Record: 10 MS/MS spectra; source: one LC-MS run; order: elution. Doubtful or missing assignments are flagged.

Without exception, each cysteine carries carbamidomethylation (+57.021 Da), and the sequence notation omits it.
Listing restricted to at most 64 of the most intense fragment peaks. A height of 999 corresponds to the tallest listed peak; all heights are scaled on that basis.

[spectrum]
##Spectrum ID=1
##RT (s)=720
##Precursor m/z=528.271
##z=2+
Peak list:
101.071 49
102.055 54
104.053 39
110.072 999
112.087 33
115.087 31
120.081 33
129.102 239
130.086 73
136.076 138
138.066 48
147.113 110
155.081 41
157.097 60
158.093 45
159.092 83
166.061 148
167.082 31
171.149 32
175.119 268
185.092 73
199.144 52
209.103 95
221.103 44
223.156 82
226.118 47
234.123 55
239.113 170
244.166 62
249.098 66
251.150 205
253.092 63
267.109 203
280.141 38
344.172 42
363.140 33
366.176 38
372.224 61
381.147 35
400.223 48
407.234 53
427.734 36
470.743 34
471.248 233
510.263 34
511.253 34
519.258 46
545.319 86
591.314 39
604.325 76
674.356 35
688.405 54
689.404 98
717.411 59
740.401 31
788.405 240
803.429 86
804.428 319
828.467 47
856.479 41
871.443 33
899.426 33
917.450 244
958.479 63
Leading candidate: PSMNIQTHK - 55%
Annotation:
  101.07 immonium Q
  104.05 immonium M
  110.07 immonium H
  129.10 y_1-H2O
  130.09 y_1-NH3
  147.11 y_1
  157.10 a_2
  167.08 b_2-H2O
  185.09 b_2
  470.74 y_8-H2O(2+)
  519.26 parent-H2O(2+)
  740.40 y_6
  871.44 y_7
  958.48 y_8

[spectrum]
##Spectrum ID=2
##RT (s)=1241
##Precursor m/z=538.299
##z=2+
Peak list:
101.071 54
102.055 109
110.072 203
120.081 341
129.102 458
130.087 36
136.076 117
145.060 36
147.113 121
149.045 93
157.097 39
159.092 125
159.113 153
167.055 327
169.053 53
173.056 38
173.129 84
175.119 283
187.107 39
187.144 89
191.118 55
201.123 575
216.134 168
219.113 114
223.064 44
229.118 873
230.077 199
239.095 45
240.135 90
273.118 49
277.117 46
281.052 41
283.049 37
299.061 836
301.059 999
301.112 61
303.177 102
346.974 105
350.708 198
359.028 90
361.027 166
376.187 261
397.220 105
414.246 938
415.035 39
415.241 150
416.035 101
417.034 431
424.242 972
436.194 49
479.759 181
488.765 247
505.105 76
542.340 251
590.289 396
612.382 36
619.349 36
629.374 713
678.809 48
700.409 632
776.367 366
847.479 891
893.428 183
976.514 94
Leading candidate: VEFASKPAAR - 99%
Elemental formula: C48H78N14O14 | Monoisotopic mass: 1074.5822 Da | Protein's organism: Homo sapiens
Annotation:
  102.06 immonium E
  120.08 immonium F
  175.12 y_1
  191.12 int(FA-CO)
  201.12 a_2
  216.13 int(SK)
  219.11 int(FA)
  229.12 b_2
  240.14 int(PAA)
  277.12 int(EF)
  350.71 y_7(2+)
  376.19 b_3
  397.22 y_4-NH3
  414.25 y_4
  415.24 y_8-H2O(2+)
  424.24 y_8(2+)
  479.76 y_9-H2O(2+)
  488.77 y_9(2+)
  542.34 y_5
  629.37 y_6
  700.41 y_7
  847.48 y_8
  976.51 y_9

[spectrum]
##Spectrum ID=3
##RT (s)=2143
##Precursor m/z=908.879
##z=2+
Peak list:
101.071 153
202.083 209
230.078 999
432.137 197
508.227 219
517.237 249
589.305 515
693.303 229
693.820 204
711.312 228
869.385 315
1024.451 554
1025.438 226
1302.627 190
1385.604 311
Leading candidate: NDSDPTYGQQGHPNTW - 90%
Elemental formula: C77H105N23O29 | Monoisotopic mass: 1815.7449 Da | Protein's organism: Homo sapiens
Annotation:
  101.07 immonium Q
  202.08 a_2
  230.08 b_2
  432.14 b_4
  517.24 y_4
  693.30 y_12(2+)
  711.31 y_6
  1024.45 y_9
  1385.60 y_12

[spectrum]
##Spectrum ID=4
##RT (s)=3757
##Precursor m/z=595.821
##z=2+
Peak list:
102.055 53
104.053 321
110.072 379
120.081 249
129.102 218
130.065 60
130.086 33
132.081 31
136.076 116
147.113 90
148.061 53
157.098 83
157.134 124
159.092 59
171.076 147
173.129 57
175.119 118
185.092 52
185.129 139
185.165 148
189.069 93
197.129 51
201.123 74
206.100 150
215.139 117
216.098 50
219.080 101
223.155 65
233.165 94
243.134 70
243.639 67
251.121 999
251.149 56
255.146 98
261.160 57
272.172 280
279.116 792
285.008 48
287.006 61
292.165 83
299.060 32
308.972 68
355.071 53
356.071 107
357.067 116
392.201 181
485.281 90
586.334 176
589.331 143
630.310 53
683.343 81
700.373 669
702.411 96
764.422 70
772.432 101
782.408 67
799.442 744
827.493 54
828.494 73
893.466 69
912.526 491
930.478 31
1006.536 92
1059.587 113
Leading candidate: MFIVNTNVPR - 99%
Elemental formula: C53H87N15O14S | Monoisotopic mass: 1189.6278 Da | Protein's organism: Homo sapiens
Annotation:
  104.05 immonium M
  120.08 immonium F
  175.12 y_1
  197.13 int(VP)
  216.10 int(NT)
  233.17 int(FI-CO)
  251.12 a_2
  255.15 y_2-NH3
  261.16 int(FI)
  272.17 y_2
  279.12 b_2
  392.20 b_3
  485.28 y_4
  586.33 y_5
  683.34 y_6-NH3
  700.37 y_6
  782.41 y_7-NH3
  799.44 y_7
  912.53 y_8
  1059.59 y_9

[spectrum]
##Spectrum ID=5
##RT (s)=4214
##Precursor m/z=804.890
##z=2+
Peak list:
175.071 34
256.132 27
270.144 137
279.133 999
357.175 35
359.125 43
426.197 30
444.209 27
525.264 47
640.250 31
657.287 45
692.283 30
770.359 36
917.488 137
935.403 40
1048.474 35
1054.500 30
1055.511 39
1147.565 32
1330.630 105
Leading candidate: SSISSVLKDPDSNPY - 90%
Elemental formula: C69H109N17O27 | Monoisotopic mass: 1607.7679 Da
Annotation:
  175.07 b_2
  270.14 b_3-H2O
  279.13 y_2
  357.18 b_4-H2O
  444.21 b_5-H2O
  692.28 y_6
  917.49 b_9
  935.40 y_8
  1048.47 y_9
  1147.57 y_10
  1330.63 b_13

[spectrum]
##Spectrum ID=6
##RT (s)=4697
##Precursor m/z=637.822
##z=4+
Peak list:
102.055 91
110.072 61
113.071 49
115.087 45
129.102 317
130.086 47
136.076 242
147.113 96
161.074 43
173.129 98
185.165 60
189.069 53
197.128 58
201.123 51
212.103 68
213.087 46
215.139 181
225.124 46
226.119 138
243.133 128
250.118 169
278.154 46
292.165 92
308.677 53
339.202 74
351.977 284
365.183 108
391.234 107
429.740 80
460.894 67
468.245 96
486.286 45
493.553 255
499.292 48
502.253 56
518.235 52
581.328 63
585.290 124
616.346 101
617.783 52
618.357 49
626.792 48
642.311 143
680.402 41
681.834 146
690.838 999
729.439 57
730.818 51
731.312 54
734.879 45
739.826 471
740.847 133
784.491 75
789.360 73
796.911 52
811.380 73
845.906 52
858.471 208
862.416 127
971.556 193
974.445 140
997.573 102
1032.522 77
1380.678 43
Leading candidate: YKVPQLEIVPNS[+79.9663]AEERLHSMK - 85%
Elemental formula: C109H179N30O36PS | Monoisotopic mass: 2547.2557 Da | Protein's organism: Bos taurus
Annotation:
  102.06 immonium E
  110.07 immonium H
  129.10 y_1-H2O
  130.09 y_1-NH3
  136.08 immonium Y
  147.11 y_1
  197.13 int(VP)
  212.10 int(PN)
  215.14 int(LE-CO)
  225.12 int(LE-H2O)
  226.12 int(PQ)
  243.13 int(LE)
  278.15 y_2
  292.17 b_2
  308.68 b_5(2+)
  339.20 int(PQL)
  365.18 y_3
  391.23 b_3
  429.74 b_7(2+)
  468.25 int(PQLE)
  486.29 b_8(2+)
  493.55 y_12(3+)
  581.33 int(PQLEI)
  585.29 y_10-H3PO4(2+)
  616.35 b_5
  642.31 y_11-H3PO4(2+)
  680.40 int(PQLEIV)
  690.84 y_12-H3PO4(2+)
  730.82 y_12-H2O(2+)
  731.31 y_12-NH3(2+)
  739.83 y_12(2+)
  789.36 y_13(2+)
  796.91 y_14-H3PO4(2+)
  845.91 y_14(2+)
  858.47 b_7
  971.56 b_8
  1380.68 y_12-H3PO4

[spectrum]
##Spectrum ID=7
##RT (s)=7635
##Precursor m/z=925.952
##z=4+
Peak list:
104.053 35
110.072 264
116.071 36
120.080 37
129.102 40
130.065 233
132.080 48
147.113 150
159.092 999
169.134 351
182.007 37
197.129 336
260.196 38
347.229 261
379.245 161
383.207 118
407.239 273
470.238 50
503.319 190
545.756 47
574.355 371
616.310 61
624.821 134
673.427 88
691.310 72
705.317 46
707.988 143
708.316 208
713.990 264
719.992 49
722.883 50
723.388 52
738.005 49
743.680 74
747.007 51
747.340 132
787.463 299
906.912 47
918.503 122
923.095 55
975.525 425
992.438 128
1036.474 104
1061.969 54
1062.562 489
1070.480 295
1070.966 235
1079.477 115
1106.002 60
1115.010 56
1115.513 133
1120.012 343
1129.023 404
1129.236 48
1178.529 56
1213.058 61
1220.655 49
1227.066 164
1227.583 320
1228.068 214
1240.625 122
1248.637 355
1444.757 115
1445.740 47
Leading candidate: no confident match

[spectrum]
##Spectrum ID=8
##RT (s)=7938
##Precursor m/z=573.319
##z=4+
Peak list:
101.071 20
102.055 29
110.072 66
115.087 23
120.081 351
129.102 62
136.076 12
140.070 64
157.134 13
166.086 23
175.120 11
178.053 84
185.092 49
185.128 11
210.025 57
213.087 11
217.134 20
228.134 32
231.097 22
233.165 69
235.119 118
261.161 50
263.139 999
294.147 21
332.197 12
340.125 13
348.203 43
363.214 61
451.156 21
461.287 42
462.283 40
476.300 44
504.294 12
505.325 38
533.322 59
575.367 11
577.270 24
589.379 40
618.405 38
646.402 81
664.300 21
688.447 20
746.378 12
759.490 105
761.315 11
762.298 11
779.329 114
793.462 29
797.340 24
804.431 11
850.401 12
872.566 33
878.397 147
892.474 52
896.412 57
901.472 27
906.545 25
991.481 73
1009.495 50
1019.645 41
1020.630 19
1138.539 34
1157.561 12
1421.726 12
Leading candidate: ETVQHSDVLFLAVKPHIIPF - 90%
Elemental formula: C109H168N26O28 | Monoisotopic mass: 2289.2521 Da | Protein's organism: Homo sapiens
Annotation:
  101.07 immonium Q
  102.06 a_1
  110.07 immonium H
  120.08 immonium F
  157.13 int(LA-CO)
  166.09 y_1
  185.13 int(LA)
  213.09 b_2-H2O
  228.13 int(VQ)
  231.10 b_2
  233.17 int(LF-CO)
  235.12 int(PH)
  261.16 int(LF)
  263.14 y_2
  332.20 int(FLA)
  340.13 int(HSD)
  348.20 int(PHI)
  363.21 int(KPH)
  461.29 int(PHII)
  462.28 int(VKPH)
  476.30 int(KPHI)
  577.27 b_5-H2O
  664.30 b_6-H2O
  779.33 b_7-H2O
  797.34 b_7
  878.40 b_8-H2O
  892.47 b_16-H2O(2+)
  896.41 b_8
  901.47 b_16(2+)
  991.48 b_9-H2O
  1009.50 b_9
  1138.54 b_10-H2O
  1421.73 b_13-H2O

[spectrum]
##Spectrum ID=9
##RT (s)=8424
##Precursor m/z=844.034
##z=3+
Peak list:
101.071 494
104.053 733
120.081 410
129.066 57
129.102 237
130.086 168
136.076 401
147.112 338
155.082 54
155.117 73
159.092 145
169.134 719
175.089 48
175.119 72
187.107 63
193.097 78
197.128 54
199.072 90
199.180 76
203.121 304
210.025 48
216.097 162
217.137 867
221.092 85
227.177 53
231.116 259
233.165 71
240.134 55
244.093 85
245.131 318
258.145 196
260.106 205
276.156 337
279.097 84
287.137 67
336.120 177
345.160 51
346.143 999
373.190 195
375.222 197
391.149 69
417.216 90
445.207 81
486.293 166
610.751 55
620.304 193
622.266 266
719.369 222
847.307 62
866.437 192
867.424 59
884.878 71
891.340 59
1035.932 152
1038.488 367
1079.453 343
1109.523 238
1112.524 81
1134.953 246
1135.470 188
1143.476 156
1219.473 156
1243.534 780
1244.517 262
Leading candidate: IMQSSSEVGYDAMAGDFVNMVEK, carrying a sodium ion in place of a proton (+21.982 Da) at an undetermined site - 90%
Protein's organism: Homo sapiens
Annotation:
  101.07 immonium Q
  104.05 immonium M
  120.08 immonium F
  129.07 int(AG)
  129.10 y_1-H2O
  130.09 y_1-NH3
  136.08 immonium Y
  147.11 y_1
  193.10 int(GY-CO)
  203.12 int(MV-CO)
  216.10 int(QS)
  217.14 a_2
  221.09 int(GY)
  231.12 int(MV)
  244.09 int(AGD)
  245.13 b_2
  258.15 y_2-H2O
  260.11 int(MQ)
  276.16 y_2
  279.10 int(YD)
  336.12 int(GYD)
  345.16 int(VNM)
  373.19 b_3
  375.22 y_3
  620.30 y_5
  719.37 y_6
  866.44 y_7
  1035.93 y_19(2+)
  1038.49 y_9
  1079.45 y_20(2+)
  1109.52 y_10
  1134.95 y_21-NH3(2+)
  1143.48 y_21(2+)
  1219.47 b_11

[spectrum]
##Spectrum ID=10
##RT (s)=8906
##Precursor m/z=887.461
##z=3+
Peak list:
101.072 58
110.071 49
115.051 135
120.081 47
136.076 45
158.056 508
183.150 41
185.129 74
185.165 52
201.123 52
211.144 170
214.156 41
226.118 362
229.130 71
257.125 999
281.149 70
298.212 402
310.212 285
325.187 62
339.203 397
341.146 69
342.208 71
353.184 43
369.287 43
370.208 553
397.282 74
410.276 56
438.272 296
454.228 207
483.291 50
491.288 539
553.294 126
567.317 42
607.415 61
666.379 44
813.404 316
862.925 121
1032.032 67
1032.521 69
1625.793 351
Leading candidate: [+43.0058]-NVLLDPQLVPGGGASEMAVAHALTEK - 40%
Annotation:
  101.07 immonium Q
  110.07 immonium H
  115.05 int(GG)
  158.06 b_1
  185.13 int(AL)
  226.12 int(PQ)
  229.13 a_2
  257.13 b_2
  310.21 int(LVP)
  339.20 int(PQL)
  341.15 int(DPQ)
  353.18 b_3-NH3
  370.21 b_3
  438.27 int(PQLV)
  454.23 int(LDPQ)
  483.29 b_4
  813.40 y_17(2+)
  1032.03 y_21(2+)
  1625.79 y_17

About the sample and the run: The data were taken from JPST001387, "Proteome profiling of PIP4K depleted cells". Organism: Homo sapiens. Sample details: strain: U2OS; material: cells. Enzymatic digestion was performed using trypsin. The measurements were made on Q Exactive.